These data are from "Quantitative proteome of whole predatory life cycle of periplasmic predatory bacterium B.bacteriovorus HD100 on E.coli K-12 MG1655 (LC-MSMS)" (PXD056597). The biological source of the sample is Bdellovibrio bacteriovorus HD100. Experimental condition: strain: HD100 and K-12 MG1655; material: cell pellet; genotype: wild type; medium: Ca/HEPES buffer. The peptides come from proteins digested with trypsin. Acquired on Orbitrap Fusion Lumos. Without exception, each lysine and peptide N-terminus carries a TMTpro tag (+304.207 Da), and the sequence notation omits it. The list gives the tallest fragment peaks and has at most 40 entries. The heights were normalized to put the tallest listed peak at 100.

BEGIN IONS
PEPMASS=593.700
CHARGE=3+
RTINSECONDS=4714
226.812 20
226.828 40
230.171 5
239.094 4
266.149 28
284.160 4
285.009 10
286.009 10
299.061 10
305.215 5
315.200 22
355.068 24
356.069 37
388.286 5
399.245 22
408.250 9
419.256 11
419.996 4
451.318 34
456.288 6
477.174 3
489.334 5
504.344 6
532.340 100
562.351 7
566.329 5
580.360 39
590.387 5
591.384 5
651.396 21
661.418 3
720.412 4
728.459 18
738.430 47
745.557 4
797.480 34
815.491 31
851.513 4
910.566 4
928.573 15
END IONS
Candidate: NLPVSLISAEK
P(correct): 0.99
Not ruled out: -
Molecular formula: C68[13C]14H141N15[15N]4O23
Monoisotopic mass: 1778.0799 Da
Bond coverage: 9 of 10
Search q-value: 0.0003
Protein: Uncharacterized protein (Bd3438, Q6MHU8)
Measured neutral mass: 1778.078 Da
Order taken from the database: P3-V4
Peak labels:
| m/z | ion |
|---|---|
| 266.149 | int(PVS-H2O) |
| 284.160 | int(PVS) |
| 305.215 | tag ion |
| 419.256 | b1 |
| 451.318 | y1 |
| 504.344 | a2 |
| 532.340 | b2 |
| 562.351 | y2-H2O |
| 580.360 | y2 |
| 651.396 | y3 |
| 720.412 | y4-H2O |
| 728.459 | b4 |
| 738.430 | y4 |
| 797.480 | b5-H2O |
| 815.491 | b5 |
| 851.513 | y5 |
| 910.566 | b6-H2O |
| 928.573 | b6 |